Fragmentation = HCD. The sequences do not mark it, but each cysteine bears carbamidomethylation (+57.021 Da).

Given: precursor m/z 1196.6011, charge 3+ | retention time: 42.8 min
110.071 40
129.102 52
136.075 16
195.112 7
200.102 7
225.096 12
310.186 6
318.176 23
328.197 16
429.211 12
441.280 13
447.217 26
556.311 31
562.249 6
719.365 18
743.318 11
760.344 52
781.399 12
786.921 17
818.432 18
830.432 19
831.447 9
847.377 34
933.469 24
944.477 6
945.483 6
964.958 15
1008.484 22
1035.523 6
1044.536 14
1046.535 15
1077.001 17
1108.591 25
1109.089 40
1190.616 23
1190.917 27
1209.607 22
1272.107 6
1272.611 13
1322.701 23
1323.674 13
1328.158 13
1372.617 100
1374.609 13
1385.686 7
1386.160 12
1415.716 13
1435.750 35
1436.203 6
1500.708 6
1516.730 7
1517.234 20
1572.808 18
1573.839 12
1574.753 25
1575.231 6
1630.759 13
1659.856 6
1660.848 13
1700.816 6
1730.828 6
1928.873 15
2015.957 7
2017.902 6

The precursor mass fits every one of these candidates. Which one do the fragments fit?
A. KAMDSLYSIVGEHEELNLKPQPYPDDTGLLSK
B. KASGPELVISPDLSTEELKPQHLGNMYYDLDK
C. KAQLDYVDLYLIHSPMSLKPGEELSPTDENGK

C

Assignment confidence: 0.99
Labelled peaks: 110.071 [H immonium] | 129.102 [y1-H2O] | 136.075 [Y immonium] | 200.102 [AQ internal] | 225.096 [HS internal] | 310.186 [b3-H2O] | 318.176 [y3] | 328.197 [b3] | 429.211 [y4-H2O] | 441.280 [b4] | 447.217 [y4] | 556.311 [b5] | 562.249 [y5] | 719.365 [b6] | 743.318 [y7-NH3] | 760.344 [y7] | 786.921 [b13 2+] | 818.432 [b7] | 830.432 [b14 2+] | 847.377 [y8] | 933.469 [b8] | 944.477 [b16 2+] | 964.958 [y18 2+] | 1008.484 [y19 2+] | 1035.523 [b18-H2O 2+] | 1044.536 [b18 2+] | 1046.535 [b9] | 1077.001 [y20 2+] | 1108.591 [b19 2+] | 1109.089 [b19 2+ isotope] | 1190.616 [parent-H2O 3+] | 1190.917 [parent-NH3 3+] | 1209.607 [b10] | 1322.701 [b11] | 1328.158 [y24 2+] | 1372.617 [y13] | 1385.686 [y25 2+] | 1435.750 [b12] | 1500.708 [y14] | 1516.730 [y27 2+] | 1517.234 [y27 2+ isotope] | 1572.808 [b13] | 1659.856 [b14] | 1700.816 [y16] | 2015.957 [y19]